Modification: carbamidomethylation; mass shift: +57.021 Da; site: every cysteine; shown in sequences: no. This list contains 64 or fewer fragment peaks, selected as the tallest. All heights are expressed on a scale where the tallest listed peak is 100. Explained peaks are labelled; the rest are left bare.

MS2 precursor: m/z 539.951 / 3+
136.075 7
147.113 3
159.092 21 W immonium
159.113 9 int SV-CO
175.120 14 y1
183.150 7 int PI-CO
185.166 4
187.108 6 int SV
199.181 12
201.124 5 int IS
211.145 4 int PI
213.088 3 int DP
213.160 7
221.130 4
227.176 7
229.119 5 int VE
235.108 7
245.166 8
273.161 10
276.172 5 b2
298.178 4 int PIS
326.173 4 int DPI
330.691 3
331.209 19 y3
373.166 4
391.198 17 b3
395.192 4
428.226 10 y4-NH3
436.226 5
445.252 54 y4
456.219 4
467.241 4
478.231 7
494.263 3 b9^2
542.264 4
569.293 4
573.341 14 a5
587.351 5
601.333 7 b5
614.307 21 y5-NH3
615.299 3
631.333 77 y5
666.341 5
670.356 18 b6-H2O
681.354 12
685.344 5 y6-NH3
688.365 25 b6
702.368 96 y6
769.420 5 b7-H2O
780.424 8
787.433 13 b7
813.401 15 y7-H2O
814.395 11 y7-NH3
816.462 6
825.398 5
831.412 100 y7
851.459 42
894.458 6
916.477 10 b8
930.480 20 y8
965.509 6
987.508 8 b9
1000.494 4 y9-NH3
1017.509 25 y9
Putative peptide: FKDPISVEAWNGVR (0.99)
Modifications: none | Calculated monoisotopic mass: 1616.8311 Da | Matched intensity: 76% | Bond coverage: 10 of 13 | Source protein: Carboxylic ester hydrolase (g.39966, A0A1B6F8S3) | Observed mass: 1616.831 Da | Stretches of unproven order: F1-K2, P4-I5, G12-V13

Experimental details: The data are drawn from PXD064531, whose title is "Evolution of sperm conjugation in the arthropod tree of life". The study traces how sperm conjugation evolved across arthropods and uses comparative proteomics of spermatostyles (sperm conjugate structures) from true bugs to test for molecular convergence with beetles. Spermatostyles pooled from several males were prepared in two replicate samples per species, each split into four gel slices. The sample: organism: Cuerna striata; material: spermatostyles (pooled from several males); extract: SDS-PAGE gel slice, in-gel tryptic digest; fraction: gel slice 2. The digest was prepared with trypsin. These spectra were measured on Orbitrap Fusion Lumos.